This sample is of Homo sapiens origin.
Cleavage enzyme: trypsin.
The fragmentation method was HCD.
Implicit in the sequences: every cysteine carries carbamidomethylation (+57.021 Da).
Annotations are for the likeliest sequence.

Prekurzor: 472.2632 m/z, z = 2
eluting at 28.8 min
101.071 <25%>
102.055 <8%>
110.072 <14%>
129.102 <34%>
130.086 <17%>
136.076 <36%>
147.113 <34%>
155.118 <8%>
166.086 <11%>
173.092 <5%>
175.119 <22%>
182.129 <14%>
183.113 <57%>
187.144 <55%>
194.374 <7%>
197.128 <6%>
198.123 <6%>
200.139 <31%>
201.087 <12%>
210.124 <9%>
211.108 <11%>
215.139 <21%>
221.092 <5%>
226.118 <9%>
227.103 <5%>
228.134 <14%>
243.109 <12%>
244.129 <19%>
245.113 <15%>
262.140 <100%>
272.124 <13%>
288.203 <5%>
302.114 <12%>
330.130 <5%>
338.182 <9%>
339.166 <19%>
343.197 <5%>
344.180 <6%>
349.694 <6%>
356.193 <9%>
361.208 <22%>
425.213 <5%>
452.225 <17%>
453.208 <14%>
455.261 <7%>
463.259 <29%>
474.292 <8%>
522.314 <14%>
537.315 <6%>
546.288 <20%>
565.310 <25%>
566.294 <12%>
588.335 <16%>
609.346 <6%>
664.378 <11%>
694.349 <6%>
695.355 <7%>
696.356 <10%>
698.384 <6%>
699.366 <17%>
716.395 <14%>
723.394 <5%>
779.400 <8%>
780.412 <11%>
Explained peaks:
147.11 y1 +K
262.14 y2 +N[Deamidated]
361.21 y3 +V
474.29 y4 +L
588.34 y5 +N
716.40 y6 +Q
228.13 b2 +QV
356.19 b3 +Q
129.10 y1-H2O
130.09 y1-NH3
244.13 y2-H2O
245.11 y2-NH3
343.20 y3-H2O
344.18 y3-NH3
699.37 y6-NH3
210.12 b2-H2O
211.11 b2-NH3
338.18 b3-H2O
339.17 b3-NH3
452.23 b4-H2O
453.21 b4-NH3
565.31 b5-H2O
566.29 b5-NH3
664.38 b6-H2O
779.40 b7-H2O
101.07 a1
200.14 a2
463.26 p-H2O²⁺
243.11 int QN
455.26 int VQNL
Rank 1: QVQNLVN[Deamidated]K
How sure: almost certain
Competing matches: none close
PTMs: deamidation on N7 | Elemental formula: C40H70N12O14 | Calculated mass: 942.5134 Da | Precursor error: -1.7 ppm | Explained intensity: 56% | Cleavages seen: 6 of 7 | From protein: Desmoplakin (DSP, P15924) | Species: Homo sapiens | Neutral mass: 942.512 Da | Order not shown by the fragments: Q1-V2